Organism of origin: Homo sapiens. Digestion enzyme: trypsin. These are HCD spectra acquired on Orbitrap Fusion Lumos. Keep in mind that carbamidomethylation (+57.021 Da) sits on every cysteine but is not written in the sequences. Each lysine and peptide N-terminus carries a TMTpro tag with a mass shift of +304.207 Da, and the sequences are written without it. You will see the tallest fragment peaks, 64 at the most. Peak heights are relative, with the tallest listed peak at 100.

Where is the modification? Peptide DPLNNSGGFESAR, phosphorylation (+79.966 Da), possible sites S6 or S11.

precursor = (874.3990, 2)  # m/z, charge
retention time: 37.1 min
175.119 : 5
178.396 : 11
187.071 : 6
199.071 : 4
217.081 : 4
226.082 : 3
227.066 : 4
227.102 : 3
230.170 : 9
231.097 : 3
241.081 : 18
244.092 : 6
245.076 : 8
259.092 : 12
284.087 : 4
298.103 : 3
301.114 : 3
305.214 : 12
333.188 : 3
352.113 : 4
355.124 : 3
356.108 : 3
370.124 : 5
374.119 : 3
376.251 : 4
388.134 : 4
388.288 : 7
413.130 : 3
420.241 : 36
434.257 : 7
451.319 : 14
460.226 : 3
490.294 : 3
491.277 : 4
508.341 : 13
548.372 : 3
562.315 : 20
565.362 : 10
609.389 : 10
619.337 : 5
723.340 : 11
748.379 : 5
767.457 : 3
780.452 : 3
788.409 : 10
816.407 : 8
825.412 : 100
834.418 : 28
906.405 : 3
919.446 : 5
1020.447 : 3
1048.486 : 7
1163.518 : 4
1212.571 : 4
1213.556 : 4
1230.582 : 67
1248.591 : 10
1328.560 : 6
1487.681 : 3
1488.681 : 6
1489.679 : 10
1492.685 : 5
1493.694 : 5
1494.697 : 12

Answer: S6 (DPLNNS[+79.9663]GGFESAR). The observation of y3 at 333.188 and y7 at 723.340 is consistent with S6 and inconsistent with S11.

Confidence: almost certain
Assignments:
175.12  y1
305.21  tag ion
333.19  y3
420.24  b1
723.34  y7
825.41  p-H3PO4 2+
906.41  y9-H3PO4
1020.45  y10-H3PO4
1230.58  y12-H3PO4
1328.56  y12